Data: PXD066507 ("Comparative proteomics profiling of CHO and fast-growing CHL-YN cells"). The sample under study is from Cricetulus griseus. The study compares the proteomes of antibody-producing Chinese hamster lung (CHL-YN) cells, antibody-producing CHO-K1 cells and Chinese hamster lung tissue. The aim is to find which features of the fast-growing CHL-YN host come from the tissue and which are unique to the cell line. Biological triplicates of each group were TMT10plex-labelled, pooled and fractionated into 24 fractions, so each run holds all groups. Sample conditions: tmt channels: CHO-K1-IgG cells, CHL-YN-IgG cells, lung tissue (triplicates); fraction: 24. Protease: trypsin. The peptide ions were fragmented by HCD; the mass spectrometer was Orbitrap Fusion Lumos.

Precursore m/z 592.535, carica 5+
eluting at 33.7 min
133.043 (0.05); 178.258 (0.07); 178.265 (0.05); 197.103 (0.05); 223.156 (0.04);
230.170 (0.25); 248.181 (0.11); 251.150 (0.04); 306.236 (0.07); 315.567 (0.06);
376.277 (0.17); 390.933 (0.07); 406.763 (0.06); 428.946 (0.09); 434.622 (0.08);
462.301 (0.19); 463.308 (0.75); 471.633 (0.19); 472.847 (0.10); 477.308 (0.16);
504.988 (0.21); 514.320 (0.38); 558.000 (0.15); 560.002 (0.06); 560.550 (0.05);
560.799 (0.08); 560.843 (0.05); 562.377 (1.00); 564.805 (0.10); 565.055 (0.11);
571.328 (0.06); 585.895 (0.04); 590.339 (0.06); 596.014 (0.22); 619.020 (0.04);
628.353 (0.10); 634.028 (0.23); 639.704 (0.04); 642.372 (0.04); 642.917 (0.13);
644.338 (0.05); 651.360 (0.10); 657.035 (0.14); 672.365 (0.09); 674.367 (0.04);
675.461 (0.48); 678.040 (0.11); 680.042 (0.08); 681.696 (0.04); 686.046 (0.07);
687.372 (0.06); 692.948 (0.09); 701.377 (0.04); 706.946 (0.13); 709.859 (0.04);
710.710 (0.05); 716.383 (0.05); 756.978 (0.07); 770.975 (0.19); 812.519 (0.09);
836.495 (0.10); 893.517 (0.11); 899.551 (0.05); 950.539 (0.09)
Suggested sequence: (+229.16)-K(+229.16)K(+229.16)PENQQMNNC(+57.02)SHLVSK(+229.16)
Certainty: 99%
Mods: a TMT 6/10/11-plex tag on the N-terminus, a TMT 6/10/11-plex tag on K1, a TMT 6/10/11-plex tag on K2, carbamidomethylation on C11 and a TMT 6/10/11-plex tag on K17
Elemental formula: C115[13C]16H220N32[15N]4O36S2
Intensity explained: 67%
Backbone bonds with an ion: 14 of 16
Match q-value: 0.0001
Fragment assignments:
mz,ion
133.043,C(cam) immonium
223.156,y2-H2O^2
230.170,tag ion
251.150,int(HL)
315.567,b2^3
376.277,y1
390.933,b4^3
406.763,y5^2
428.946,b5^3
463.308,y2
471.633,b6^3
472.847,b2^2
514.320,b7^3
558.000,b8^3
562.377,y3
585.895,b4^2
596.014,b9^3
634.028,b10^3
642.917,b5^2
644.338,y9^2
675.461,y4
687.372,b11^3
706.946,b6^2
709.859,y10^2
716.383,b12^3
770.975,b7^2
812.519,y5
836.495,b8^2
893.517,b9^2
899.551,y6
950.539,b10^2